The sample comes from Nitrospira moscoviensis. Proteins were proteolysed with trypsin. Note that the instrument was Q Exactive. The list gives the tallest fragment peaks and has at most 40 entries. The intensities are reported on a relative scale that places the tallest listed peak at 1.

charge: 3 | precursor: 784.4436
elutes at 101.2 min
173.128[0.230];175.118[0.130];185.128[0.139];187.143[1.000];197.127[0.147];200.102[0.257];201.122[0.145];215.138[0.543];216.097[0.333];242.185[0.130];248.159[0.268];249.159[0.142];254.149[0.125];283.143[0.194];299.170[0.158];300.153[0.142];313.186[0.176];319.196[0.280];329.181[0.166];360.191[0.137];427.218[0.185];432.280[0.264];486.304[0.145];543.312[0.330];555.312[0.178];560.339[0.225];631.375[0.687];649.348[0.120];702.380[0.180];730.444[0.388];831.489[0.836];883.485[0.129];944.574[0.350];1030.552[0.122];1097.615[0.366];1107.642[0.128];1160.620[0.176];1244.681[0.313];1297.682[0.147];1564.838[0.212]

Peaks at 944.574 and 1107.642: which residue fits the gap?
gap=163.068; residue=tyrosine (Y); residue mass=163.063

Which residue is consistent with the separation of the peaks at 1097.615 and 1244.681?
Gap 147.066: phenylalanine (F), residue mass 147.068.

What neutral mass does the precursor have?
2350.309 Da, found by subtracting 1.00728 from the m/z and multiplying the difference by 3.

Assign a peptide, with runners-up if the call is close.
TLSQLKPSLEFYLTVAQLATK - 99%

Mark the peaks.
173.13 (internal LS-CO); 185.13 (internal LA); 187.14 (a2); 197.13 (b2-H2O); 200.10 (internal AQ); 201.12 (internal LS); 215.14 (b2); 216.10 (internal SQ); 242.19 (internal LK); 248.16 (y2); 299.17 (internal VAQ); 313.19 (internal KPS); 319.20 (y3); 329.18 (internal LSQ); 427.22 (internal PSLE); 432.28 (y4); 543.31 (b5); 560.34 (y5); 631.38 (y6); 730.44 (y7); 831.49 (y8); 944.57 (y9); 1097.62 (b10); 1107.64 (y10); 1244.68 (b11)

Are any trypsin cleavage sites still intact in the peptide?
None were missed.

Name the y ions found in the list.
y2, y3, y4, y5, y6, y7, y8, y9 and y10.

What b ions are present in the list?
b2, b5, b10 and b11.

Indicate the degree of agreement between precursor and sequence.
Calculated m/z: 784.4455; error: -2.5 ppm.